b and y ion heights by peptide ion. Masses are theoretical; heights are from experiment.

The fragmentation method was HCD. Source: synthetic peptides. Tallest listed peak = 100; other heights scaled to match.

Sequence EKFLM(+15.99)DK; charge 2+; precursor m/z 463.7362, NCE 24
147.113  19 <y1>, 258.145  5 <b2>, 262.140  9 <y2>, 399.215  23 <y6 2+>, 405.213  9 <b3>, 409.175  21 <y3>, 522.259  32 <y4>, 669.328  100 <y5>,
780.360  5 <b6>, 797.423  2 <y6>

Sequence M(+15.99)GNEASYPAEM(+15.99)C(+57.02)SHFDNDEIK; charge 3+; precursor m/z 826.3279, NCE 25
147.113  2 <y1>, 205.064  13 <b2>, 260.197  5 <y2>, 319.107  11 <b3>, 389.239  1 <y3>, 448.150  16 <b4>, 519.187  10 <b5>, 606.219  1 <b6>,
618.309  5 <y5>, 706.284  6 <y11 2+>, 733.336  4 <y6>, 769.282  2 <b7>, 770.806  4 <y12 2+>, 806.324  3 <y13 2+>, 854.851  100 <y14 2+>, 880.405  1 <y7>,
936.382  35 <y15 2+>, 937.372  4 <b9>, 979.898  65 <y16 2+>, 1015.417  44 <y17 2+>, 1079.938  22 <y18 2+>, 1136.960  9 <y19 2+>, 1165.470  7 <y20 2+>, 1165.935  5 <b20 2+>

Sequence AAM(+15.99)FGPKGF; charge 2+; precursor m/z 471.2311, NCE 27
143.081  21 <b2>, 166.086  15 <y1>, 223.108  17 <y2>, 290.117  37 <b3>, 326.676  1 <y6 2+>, 351.203  5 <y3>, 360.181  1 <b7 2+>, 388.692  3 <b8 2+>,
400.194  54 <y7 2+>, 435.713  15 <y8 2+>, 437.185  4 <b4>, 448.255  31 <y4>, 494.207  6 <b5>, 505.277  70 <y5>, 591.260  1 <b6>, 652.345  100 <y6>,
719.354  3 <b7>, 776.376  6 <b8>, 799.381  40 <y7>, 870.418  10 <y8>

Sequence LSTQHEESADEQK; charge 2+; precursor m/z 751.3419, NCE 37
147.113  93 <y1>, 201.123  54 <b2>, 275.171  63 <y2>, 404.214  35 <y3>, 519.241  37 <y4>, 536.731  70 <y9 2+>, 549.739  4 <b10 2+>, 567.289  62 <b5>,
590.278  27 <y5>, 651.284  20 <y11 2+>, 677.310  69 <y6>, 694.800  32 <y12 2+>, 696.331  65 <b6>, 806.353  69 <y7>, 825.374  49 <b7>, 912.406  27 <b8>,
935.395  92 <y8>, 983.443  20 <b9>, 1072.454  100 <y9>, 1098.470  79 <b10>, 1227.512  41 <b11>, 1301.560  8 <y11>, 1355.571  8 <b12>

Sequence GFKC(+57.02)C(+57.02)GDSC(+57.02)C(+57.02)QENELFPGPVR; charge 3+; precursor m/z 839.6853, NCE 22
175.119  3 <y1>, 205.097  1 <b2>, 263.161  12 <y5 2+>, 333.192  2 <b3>, 336.695  4 <y6 2+>, 371.240  3 <y3>, 428.262  6 <y4>, 493.223  2 <b4>,
514.780  1 <y9 2+>, 525.314  100 <y5>, 536.686  1 <b9 2+>, 616.701  1 <b10 2+>, 643.330  1 <y11 2+>, 653.253  3 <b5>, 672.383  40 <y6>, 680.731  4 <b11 2+>,
710.275  1 <b6>, 723.346  2 <y12 2+>, 745.252  7 <b12 2+>, 785.467  21 <y7>, 802.273  5 <b13 2+>, 803.361  1 <y13 2+>, 825.302  5 <b7>, 846.877  1 <y14 2+>,
866.795  15 <b14 2+>, 912.334  2 <b8>, 914.509  8 <y8>, 923.337  11 <b15 2+>, 996.871  12 <b16 2+>, 1012.917  1 <y17 2+>, 1028.552  10 <y9>, 1045.397  1 <b17 2+>,
1072.365  2 <b9>, 1092.932  1 <y18 2+>, 1157.595  5 <y10>, 1171.969  1 <b20 2+>, 1232.395  2 <b10>, 1285.654  1 <y11>, 1360.454  1 <b11>, 1445.684  1 <y12>,
1489.496  1 <b12>, 1992.734  1 <b16>

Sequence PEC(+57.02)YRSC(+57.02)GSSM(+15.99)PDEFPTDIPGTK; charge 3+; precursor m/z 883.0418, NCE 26
227.103  21 <b2>, 402.235  71 <y4>, 414.727  16 <y8 2+>, 515.319  16 <y5>, 592.727  14 <b10 2+>, 658.822  45 <y12 2+>, 666.244  46 <b11 2+>, 772.284  21 <b13 2+>,
828.446  100 <y8>, 836.805  60 <b14 2+>, 910.340  19 <b15 2+>, 1066.903  22 <b18 2+>, 1211.011  17 <y21 2+>, 1316.637  51 <y12>, 1331.481  56 <b11>

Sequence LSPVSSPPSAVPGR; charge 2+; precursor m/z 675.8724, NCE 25
175.119  1 <y1>, 201.123  2 <b2>, 232.140  1 <y2>, 298.176  1 <b3>, 329.193  19 <y3>, 342.195  1 <y7 2+>, 390.722  15 <y8 2+>, 397.245  6 <b4>,
428.262  2 <y4>, 434.238  1 <y9 2+>, 477.754  1 <y10 2+>, 484.277  3 <b5>, 499.299  1 <y5>, 527.288  1 <y11 2+>, 571.309  7 <b6>, 575.814  100 <y12 2+>,
586.331  1 <y6>, 619.330  6 <y13 2+>, 668.361  1 <b7>, 683.383  7 <y7>, 780.436  55 <y8>, 852.446  1 <b9>, 867.468  16 <y9>, 923.483  1 <b10>,
954.500  30 <y10>, 1022.552  3 <b11>, 1053.569  4 <y11>, 1150.621  3 <y12>, 1237.654  1 <y13>